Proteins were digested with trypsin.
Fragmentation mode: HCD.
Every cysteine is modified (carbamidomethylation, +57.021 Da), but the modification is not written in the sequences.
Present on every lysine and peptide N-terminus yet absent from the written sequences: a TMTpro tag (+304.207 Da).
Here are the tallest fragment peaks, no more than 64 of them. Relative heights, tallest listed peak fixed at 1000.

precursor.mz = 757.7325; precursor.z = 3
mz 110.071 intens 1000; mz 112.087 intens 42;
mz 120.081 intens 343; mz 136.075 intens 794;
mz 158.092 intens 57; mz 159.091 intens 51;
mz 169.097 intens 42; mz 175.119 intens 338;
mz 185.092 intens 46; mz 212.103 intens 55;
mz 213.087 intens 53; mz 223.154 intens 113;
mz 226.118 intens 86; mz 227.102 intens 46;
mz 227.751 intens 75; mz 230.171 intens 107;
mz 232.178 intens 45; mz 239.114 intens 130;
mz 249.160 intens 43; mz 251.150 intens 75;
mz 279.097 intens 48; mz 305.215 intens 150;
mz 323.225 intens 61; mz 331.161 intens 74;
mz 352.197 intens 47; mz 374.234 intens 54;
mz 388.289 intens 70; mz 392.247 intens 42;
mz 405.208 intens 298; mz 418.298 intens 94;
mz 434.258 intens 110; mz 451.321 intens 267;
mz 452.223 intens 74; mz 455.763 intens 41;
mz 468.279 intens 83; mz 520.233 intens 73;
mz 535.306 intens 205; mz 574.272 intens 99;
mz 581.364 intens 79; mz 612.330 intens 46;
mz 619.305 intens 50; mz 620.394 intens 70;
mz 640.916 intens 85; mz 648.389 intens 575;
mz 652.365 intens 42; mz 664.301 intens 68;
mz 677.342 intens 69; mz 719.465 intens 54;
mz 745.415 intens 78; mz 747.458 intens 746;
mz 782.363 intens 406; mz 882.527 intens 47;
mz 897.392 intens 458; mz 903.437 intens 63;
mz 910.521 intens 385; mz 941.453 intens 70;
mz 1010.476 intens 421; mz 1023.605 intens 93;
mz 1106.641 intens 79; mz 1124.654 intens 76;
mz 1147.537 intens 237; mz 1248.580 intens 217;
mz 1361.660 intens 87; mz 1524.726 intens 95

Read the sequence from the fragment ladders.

For the precursor at m/z 757.7325 in charge state 3+, the neutral mass is 2270.176 Da.

The y ladder begins at 19.018 (water plus a proton) and is read from the C-terminus:
y1 175.119: +156.101 = R
y3 405.208: +230.089 = possibly E + T, or M + V (order not shown)
y4 520.233: +115.025 = D
y5 619.305: +99.072 = V
y6 782.363: +163.058 = Y
y7 897.392: +115.029 = D
y8 1010.476: +113.084 = L/I
y9 1147.537: +137.061 = H
y10 1248.580: +101.043 = T
y11 1361.660: +113.080 = L/I
y12 1524.726: +163.066 = Y
Spacing between the final y ion and MH+: 746.46 = a gap that this step does not resolve

b series, N-terminal end first, starting from the mass of a proton (1.007):
b1 434.258: +433.251 = E with the terminal +304.21
b2 535.306: +101.048 = T
b3 648.389: +113.083 = L/I
b4 747.458: +99.069 = V
b5 910.521: +163.063 = Y
b6 1023.605: +113.084 = L/I
b7 1124.654: +101.049 = T

These singly charged ions give only part of the sequence: ETLVYLTHLDYVD(230.089 Da)R. Leu and Ile weigh the same, so both are written L.

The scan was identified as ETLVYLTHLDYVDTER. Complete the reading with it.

TE weighs 230.090, for the gap of 230.089.
The whole peptide comes to 2270.176 Da, against 2270.176 measured.

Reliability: firm
Fragment annotation: Imm-H (110.071), Imm-Y (136.075), b4 (747.458), b3 (648.389), y7 (897.392), y8 (1010.476), y6 (782.363), b5 (910.521), y1 (175.119), y3 (405.208), y9 (1147.537), y10 (1248.580), b2 (535.306), tag ion (305.215), internal TH (239.114), internal HL-CO (223.154), b1 (434.258), y9^2 (574.272), y12 (1524.726), b6 (1023.605), y11 (1361.660), b7-H2O (1106.641), b10^2 (745.415), b7 (1124.654), internal HL (251.150), y4 (520.233), a3 (620.394), y1-NH3 (158.092), a4 (719.465), y5 (619.305), internal DY (279.097), a5 (882.527), internal LTH (352.197), Imm-R-NH3 (112.087)